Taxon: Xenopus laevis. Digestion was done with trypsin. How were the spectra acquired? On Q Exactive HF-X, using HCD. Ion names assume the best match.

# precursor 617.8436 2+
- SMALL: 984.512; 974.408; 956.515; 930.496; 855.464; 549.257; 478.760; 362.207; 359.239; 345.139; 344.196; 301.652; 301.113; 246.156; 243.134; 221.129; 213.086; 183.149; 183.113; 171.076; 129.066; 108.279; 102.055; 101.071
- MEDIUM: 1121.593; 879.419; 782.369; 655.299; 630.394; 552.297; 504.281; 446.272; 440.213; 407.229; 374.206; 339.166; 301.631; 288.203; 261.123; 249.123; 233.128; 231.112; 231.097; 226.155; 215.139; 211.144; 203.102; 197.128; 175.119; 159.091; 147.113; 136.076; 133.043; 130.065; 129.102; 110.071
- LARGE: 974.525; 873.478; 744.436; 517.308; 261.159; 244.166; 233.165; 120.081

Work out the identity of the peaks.
ion	m/z
y1 +R	175.119
y2 +A	246.156
y3 +I	359.239
y4 +S	446.272
y5 +A	517.308
y6 +L	630.394
y7 +N	744.436
y8 +E	873.478
y9 +T	974.525
y10 +F	1121.593
b2 +IF	261.159
b3 +T	362.207
y8-18	855.464
y9-18	956.515
y9-18^2+	478.760
y10-18^2+	552.297
b3-18	344.196
a2	233.165
internal TE-28	203.102
internal TE-18	213.086
internal FT-28	221.129
internal TE	231.097
internal FT-18	231.112
internal FT	249.123
internal TEN	345.139
E immonium	102.055
F immonium	120.081

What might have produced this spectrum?
#1 IFTENLASIAR [very strong, 99%]